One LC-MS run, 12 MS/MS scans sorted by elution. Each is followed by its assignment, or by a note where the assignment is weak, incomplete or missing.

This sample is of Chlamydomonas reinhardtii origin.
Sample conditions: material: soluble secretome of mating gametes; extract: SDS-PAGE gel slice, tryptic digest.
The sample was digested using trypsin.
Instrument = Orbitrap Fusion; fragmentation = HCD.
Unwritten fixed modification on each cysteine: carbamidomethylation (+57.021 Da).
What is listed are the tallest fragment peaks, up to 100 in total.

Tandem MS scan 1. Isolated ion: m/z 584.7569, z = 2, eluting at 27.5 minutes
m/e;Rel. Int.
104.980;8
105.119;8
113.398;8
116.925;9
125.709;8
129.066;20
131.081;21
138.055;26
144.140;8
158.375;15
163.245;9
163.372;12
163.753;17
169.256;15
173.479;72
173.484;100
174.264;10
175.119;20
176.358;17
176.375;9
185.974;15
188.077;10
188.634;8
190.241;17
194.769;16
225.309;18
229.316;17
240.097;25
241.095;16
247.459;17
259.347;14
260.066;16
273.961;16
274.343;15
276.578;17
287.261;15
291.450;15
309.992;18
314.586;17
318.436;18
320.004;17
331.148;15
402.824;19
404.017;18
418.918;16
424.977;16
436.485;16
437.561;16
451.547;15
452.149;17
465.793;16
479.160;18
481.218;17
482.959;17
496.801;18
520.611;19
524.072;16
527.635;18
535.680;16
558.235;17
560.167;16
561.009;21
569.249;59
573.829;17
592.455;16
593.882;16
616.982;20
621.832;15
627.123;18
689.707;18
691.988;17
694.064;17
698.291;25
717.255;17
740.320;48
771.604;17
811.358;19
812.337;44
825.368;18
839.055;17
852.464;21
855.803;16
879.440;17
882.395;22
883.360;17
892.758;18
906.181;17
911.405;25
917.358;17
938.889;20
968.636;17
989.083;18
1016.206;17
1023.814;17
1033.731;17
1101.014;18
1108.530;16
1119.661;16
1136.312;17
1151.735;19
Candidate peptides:
  EQVNECAYR, 90%
Matched peaks:
y1 175.119
b2-H2O 240.097
y4 569.249
y5 698.291
y6 812.337
y7 911.405

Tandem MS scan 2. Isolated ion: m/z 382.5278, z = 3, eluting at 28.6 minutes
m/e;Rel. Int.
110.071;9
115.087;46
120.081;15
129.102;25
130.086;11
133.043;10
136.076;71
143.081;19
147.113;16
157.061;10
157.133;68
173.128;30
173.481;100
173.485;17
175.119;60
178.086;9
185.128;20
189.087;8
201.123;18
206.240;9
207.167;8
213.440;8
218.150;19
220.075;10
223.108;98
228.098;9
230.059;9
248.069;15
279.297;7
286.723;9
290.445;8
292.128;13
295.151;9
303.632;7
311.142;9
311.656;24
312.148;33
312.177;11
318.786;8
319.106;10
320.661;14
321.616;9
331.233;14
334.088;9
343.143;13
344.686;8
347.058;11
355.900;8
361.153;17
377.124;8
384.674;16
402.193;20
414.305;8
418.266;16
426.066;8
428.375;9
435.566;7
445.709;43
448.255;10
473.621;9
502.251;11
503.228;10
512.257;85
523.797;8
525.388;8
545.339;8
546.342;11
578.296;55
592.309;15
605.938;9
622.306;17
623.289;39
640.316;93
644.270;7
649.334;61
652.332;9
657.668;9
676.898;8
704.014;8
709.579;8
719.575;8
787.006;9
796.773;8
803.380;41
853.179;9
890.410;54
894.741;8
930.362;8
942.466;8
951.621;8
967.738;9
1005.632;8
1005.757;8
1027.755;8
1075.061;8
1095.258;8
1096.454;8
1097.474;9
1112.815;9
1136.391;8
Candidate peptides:
  AALSYQEAHR, 99%
Matched peaks:
imm. H 110.071
a2 115.087
imm. Y 136.076
b2 143.081
y1 175.119
y2-NH3 295.151
y5-H2O++ 311.656
y5-NH3++ 312.148
y2 312.177
y5++ 320.661
y6++ 402.193
y7++ 445.709
y8++ 502.251
y4 512.257
y5-H2O 622.306
y5-NH3 623.289
y5 640.316
y6 803.380
y7 890.410

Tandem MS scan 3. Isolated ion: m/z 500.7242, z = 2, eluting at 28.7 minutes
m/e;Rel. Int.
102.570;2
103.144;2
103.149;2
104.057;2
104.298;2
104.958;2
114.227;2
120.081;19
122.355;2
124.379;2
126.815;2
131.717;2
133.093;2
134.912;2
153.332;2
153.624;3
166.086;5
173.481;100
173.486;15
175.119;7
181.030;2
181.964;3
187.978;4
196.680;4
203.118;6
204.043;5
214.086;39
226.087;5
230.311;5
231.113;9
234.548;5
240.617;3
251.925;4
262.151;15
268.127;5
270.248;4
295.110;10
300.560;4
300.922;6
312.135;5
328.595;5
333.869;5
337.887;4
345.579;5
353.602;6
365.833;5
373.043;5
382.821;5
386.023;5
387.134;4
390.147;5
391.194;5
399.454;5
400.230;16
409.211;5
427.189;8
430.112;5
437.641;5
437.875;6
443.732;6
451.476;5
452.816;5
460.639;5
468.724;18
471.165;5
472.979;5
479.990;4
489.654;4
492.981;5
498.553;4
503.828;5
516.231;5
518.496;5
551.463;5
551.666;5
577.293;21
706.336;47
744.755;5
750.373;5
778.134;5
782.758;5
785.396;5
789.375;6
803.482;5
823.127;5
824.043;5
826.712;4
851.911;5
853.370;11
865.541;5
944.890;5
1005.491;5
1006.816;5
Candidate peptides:
  FM(ox)ESVESR, 99%
Matched peaks:
imm. F 120.081
y1 175.119
b2-CH4SO 231.113
y2 262.151
b2 295.110
y3 391.194
y7++ 427.189
precursor-CH4SO++ 468.724
y5 577.293
y6 706.336
y7-CH4SO 789.375
y7 853.370

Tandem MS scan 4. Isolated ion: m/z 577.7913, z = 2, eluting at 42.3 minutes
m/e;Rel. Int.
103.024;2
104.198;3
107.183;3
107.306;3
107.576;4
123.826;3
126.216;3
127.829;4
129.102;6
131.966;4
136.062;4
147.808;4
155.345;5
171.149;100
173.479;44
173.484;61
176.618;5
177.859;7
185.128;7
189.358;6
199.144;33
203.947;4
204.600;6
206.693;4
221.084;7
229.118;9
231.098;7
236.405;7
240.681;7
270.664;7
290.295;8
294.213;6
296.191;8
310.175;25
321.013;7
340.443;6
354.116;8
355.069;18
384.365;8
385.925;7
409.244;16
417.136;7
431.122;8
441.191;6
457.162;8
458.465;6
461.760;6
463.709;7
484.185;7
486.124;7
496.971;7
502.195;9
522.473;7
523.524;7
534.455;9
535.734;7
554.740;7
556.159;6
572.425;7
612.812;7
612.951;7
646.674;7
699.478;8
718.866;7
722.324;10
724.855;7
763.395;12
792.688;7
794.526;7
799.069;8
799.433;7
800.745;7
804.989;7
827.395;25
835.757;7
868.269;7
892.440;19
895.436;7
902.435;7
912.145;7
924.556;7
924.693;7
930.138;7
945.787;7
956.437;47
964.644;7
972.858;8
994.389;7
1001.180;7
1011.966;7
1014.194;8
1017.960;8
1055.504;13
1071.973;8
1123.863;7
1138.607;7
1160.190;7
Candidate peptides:
  VVEGM(ox)DVVYK, 99%
Matched peaks:
y1-H2O 129.102
a2 171.149
b2 199.144
y2 310.175
y3 409.244
y7-CH4SO 763.395
y7 827.395
y8-CH4SO 892.440
y8 956.437
y9 1055.504

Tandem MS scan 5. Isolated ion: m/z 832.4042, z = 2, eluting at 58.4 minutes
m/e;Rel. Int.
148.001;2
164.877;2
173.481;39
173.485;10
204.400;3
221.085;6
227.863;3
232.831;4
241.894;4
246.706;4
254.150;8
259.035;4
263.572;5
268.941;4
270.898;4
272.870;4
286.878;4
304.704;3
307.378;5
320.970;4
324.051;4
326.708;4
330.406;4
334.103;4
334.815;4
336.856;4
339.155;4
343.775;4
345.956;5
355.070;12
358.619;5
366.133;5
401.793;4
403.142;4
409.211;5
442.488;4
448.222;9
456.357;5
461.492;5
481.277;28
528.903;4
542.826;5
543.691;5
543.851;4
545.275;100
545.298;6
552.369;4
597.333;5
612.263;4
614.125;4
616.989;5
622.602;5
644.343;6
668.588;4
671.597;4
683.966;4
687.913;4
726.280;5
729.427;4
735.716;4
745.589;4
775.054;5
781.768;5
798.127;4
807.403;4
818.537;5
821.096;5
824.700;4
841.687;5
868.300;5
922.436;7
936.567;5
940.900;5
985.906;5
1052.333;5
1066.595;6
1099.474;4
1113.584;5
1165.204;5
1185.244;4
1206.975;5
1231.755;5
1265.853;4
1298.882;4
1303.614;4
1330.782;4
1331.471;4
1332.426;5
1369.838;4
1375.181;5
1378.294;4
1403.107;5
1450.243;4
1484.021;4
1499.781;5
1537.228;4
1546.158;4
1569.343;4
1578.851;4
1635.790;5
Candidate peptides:
  ATVENNLDYVPPM(ox)GK, 90%
Matched peaks:
b3-H2O 254.150
y4 448.222
y5-CH4SO 481.277
y5 545.275
b6-NH3 612.263
y6 644.343
y7 807.403
y8 922.436

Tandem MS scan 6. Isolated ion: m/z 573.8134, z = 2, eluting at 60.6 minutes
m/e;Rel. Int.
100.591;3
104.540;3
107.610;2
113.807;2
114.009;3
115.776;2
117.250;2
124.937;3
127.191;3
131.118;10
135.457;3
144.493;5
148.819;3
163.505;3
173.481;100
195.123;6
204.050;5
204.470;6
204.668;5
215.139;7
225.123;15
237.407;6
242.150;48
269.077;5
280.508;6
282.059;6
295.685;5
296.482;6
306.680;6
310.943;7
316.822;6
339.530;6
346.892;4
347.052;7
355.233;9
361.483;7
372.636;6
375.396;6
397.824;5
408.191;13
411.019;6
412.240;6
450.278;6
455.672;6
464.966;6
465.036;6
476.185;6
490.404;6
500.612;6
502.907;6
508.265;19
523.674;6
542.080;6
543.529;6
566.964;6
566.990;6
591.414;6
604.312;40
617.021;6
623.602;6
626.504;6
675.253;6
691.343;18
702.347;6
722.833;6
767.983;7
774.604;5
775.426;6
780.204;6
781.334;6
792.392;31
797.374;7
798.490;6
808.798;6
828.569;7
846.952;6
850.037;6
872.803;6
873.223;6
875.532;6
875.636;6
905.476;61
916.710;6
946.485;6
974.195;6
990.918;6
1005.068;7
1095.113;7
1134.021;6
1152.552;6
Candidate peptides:
  LQLTSPVCTK, 99%
Matched peaks:
b2-NH3 225.123
b2 242.150
b3 355.233
y3 408.191
y9-H2O++ 508.265
y5 604.312
y6 691.343
y7 792.392
y8 905.476

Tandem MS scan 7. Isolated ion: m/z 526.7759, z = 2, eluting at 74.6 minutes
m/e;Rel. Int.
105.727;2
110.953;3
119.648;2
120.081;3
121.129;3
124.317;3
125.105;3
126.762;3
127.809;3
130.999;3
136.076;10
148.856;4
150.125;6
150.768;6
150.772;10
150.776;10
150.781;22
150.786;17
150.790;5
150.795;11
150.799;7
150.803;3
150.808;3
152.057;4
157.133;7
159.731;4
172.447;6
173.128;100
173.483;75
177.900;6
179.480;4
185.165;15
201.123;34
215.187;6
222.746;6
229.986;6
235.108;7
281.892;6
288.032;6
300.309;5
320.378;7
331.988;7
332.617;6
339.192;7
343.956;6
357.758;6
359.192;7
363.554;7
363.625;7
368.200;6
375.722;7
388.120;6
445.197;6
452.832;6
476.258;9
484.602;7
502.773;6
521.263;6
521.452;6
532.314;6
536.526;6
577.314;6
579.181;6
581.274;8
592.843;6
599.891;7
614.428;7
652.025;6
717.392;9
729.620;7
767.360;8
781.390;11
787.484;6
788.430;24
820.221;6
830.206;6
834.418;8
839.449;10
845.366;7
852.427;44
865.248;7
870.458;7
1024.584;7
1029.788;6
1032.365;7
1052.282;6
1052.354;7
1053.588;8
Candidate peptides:
  SLASLM(ox)TWK, 98%
Matched peaks:
a2 173.128
b2 201.123
b4 359.192
y4 581.274
y6-CH4SO 717.392
y6 781.390
y7-CH4SO 788.430
y7-H2O 834.418
y7 852.427

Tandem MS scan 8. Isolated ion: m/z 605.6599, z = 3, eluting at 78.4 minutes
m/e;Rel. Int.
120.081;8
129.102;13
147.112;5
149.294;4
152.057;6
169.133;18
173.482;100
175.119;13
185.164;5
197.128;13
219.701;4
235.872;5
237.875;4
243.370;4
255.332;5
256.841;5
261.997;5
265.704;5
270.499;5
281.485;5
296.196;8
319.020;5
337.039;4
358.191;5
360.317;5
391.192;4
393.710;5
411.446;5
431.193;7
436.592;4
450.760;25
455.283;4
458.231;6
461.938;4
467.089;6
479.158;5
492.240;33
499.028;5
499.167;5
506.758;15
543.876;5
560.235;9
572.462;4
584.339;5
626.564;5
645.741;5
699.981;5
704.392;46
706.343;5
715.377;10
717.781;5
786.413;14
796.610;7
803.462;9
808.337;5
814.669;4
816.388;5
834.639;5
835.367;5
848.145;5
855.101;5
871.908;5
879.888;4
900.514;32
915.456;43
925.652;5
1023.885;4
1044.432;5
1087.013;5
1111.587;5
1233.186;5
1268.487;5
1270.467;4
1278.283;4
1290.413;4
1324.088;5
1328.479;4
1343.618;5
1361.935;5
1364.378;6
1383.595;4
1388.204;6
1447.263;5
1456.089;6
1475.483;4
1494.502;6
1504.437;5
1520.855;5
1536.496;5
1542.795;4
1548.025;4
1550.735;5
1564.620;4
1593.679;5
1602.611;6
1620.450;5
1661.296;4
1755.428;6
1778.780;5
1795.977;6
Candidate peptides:
  VGAKPDFAEPVVLTTDR, 99%
Matched peaks:
imm. F 120.081
a2 129.102
y1 175.119
PVV internal 296.196
b7++ 358.191
y3 391.192
b8++ 393.710
PDFA internal 431.193
y8++ 450.760
b9++ 458.231
y4 492.240
b10++ 506.758
PDFAE internal 560.235
y6 704.392
b7 715.377
b8 786.413
y7 803.462
y8 900.514
b9 915.456
b11 1111.587

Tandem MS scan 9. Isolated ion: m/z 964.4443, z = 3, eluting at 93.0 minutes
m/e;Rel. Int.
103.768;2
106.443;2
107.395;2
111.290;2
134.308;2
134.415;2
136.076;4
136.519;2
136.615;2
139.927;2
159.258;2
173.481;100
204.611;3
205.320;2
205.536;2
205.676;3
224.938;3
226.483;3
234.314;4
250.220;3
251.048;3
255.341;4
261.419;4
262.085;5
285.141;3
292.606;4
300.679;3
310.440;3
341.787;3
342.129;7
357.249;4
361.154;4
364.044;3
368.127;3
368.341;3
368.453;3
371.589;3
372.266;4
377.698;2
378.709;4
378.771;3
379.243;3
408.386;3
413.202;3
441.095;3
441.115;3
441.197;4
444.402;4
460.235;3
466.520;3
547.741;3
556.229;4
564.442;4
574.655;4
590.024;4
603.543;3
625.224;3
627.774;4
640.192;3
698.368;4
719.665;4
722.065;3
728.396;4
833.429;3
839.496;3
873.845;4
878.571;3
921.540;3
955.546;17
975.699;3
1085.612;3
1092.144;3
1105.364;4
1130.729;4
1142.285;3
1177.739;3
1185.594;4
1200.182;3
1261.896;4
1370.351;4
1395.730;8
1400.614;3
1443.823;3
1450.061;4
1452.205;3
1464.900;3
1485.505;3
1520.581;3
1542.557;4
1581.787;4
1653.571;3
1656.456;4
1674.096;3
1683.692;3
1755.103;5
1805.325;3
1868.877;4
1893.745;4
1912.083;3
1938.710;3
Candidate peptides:
  NM(ox)VFSSSCTVYGM(ox)PDEVPITESAPLK, 60%
  other, 40%
Matched peaks:
imm. Y 136.076
b2 262.085
y3 357.249
b3 361.154
y13++ 698.368
y9 955.546
y13 1395.730
y15-H2O 1581.787

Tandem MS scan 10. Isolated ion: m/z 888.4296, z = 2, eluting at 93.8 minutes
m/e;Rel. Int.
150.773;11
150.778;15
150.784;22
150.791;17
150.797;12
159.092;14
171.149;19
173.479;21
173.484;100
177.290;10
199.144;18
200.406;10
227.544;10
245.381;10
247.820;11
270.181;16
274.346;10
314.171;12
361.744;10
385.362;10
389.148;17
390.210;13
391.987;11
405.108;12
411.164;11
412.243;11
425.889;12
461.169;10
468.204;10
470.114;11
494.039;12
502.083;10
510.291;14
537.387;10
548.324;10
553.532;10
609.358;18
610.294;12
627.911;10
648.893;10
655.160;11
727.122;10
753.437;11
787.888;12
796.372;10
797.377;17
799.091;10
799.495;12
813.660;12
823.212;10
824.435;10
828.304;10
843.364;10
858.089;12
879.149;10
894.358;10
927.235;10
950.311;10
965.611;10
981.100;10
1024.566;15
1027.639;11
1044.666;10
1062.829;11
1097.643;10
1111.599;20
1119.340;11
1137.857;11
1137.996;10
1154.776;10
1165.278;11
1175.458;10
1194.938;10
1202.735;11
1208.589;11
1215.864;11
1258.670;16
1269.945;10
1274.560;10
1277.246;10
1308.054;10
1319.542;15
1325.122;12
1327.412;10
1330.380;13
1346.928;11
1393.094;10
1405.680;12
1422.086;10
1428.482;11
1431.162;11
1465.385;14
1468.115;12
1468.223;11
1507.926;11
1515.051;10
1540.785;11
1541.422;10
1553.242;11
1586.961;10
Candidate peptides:
  IDCEFSGSTAVVSYLK, 90%
Matched peaks:
b3 389.148
y4 510.291
y5 609.358
y10 1024.566
y11 1111.599
y12 1258.670
Further peaks fit a co-eluting peptide: VVAWYDNEWGYSQR (2+, m/z 886.91): b2 199.144, b3 270.181, y3 390.210, y5 610.294, y6 796.372

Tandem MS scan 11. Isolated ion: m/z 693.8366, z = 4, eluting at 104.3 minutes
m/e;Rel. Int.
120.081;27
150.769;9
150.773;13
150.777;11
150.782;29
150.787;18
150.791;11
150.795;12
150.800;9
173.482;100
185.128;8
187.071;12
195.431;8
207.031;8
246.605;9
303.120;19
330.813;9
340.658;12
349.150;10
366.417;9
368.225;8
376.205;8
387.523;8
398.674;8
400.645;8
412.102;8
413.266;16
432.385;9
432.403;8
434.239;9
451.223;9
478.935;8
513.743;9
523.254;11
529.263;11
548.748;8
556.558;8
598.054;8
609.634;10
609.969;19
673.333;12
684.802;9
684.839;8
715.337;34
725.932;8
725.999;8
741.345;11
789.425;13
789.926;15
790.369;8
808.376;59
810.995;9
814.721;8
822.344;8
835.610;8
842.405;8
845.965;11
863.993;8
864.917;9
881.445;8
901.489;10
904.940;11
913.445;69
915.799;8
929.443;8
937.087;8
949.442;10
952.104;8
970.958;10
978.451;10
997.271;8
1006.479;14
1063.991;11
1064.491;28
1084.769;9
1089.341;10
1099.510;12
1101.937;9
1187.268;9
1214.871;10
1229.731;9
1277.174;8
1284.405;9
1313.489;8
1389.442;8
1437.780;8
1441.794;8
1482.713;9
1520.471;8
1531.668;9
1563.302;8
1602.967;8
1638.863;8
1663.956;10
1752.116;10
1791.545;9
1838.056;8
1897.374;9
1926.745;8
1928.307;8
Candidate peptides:
  SGFGLLADADPLWTEDRETQGHQTK, 90%
Matched peaks:
imm. F 120.081
b4 349.150
y12++ 715.337
y13++ 808.376
y14++ 864.917
y15-NH3++ 904.940
y15++ 913.445
b10-H2O 929.443
y16++ 970.958
y17++ 1006.479
y18++ 1063.991
y18++ M+1 1064.491
y19++ 1099.510

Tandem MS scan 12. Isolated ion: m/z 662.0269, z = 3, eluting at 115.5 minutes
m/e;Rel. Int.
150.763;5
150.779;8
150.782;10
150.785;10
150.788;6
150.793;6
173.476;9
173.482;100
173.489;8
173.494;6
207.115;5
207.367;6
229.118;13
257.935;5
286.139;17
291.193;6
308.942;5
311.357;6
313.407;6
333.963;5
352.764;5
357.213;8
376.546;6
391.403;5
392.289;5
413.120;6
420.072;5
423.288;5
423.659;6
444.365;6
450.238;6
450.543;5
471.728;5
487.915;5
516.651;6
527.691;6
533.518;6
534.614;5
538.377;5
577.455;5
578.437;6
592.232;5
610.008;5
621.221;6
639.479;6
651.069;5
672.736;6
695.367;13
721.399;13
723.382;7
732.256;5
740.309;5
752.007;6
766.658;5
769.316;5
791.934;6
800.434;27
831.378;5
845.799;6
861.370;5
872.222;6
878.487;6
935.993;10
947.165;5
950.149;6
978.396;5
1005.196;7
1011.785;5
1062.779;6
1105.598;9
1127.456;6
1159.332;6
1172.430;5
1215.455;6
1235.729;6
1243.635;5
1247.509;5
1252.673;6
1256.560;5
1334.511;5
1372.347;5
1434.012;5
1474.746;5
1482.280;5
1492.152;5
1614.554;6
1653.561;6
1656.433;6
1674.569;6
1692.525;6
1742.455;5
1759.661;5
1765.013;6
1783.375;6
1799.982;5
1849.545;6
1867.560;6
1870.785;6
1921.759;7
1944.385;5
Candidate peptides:
  LDGVPLHFLDGVTFQGLR, 90%
Matched peaks:
b2 229.118
b3 286.139
y12++ 695.367
y6 721.399
y14++ 800.434
y16++ 878.487
y17++ 935.993
y10 1105.598
y11 1252.673